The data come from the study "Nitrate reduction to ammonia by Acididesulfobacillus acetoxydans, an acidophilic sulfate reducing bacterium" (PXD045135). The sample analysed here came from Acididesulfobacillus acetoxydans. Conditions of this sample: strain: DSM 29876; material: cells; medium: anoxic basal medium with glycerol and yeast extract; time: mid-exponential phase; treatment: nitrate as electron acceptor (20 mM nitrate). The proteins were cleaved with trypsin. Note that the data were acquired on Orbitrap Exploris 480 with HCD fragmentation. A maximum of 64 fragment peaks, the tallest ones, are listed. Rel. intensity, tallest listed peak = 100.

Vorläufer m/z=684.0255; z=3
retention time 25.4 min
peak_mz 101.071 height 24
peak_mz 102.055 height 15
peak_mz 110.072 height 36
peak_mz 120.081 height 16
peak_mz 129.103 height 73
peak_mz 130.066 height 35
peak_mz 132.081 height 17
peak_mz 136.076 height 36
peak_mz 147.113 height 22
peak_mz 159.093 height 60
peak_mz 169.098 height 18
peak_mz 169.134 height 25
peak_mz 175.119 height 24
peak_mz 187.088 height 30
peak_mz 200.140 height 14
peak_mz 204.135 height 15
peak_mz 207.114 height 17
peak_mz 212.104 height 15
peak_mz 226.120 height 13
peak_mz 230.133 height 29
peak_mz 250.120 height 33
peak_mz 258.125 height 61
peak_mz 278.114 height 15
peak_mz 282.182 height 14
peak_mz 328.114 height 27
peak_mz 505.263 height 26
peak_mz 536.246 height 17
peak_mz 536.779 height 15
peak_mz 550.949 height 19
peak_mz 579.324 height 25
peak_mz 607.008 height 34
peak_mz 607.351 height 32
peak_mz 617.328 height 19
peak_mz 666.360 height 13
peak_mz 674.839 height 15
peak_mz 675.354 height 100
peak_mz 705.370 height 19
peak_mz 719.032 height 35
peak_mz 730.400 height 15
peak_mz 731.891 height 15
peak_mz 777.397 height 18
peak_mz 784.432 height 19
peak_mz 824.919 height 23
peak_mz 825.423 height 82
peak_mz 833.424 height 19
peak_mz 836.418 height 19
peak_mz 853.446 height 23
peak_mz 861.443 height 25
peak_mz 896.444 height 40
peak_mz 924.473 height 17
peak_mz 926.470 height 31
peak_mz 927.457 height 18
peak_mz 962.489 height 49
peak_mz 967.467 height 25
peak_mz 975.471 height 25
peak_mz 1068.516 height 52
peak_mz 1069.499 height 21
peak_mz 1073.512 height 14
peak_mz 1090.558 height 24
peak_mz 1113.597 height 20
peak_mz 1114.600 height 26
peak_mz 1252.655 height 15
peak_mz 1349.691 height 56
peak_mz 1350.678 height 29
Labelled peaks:
| m/z | ion |
|---|---|
| 101.071 | imm(Q) |
| 102.055 | imm(E) |
| 110.072 | imm(H) |
| 159.093 | imm(W) |
| 175.119 | y1 |
| 230.133 | a2 |
| 258.125 | b2 |
| 282.182 | int LPA |
| 675.354 | y14++ |
| 731.891 | y15++ |
| 836.418 | b18-H2O++ |
| 861.443 | y18++ |
| 896.444 | y9 |
| 967.467 | y10 |
| 1068.516 | y11 |
| 1252.655 | y13 |
| 1349.691 | y14 |
Peptide call: AWATGTLPAITAAGQAHAGER, 90%
Modified residues: none | Error: +7.5 ppm | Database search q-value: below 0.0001 | Protein: Dinitrogenase iron-molybdenum cofactor (DEACI_1025, A0A8S0WET8) | Organism: Acididesulfobacillus acetoxydans | Observed mass: 2049.055 Da | Order not shown by the fragments: A1-W2, T4-T6, A9-I10, A13-E20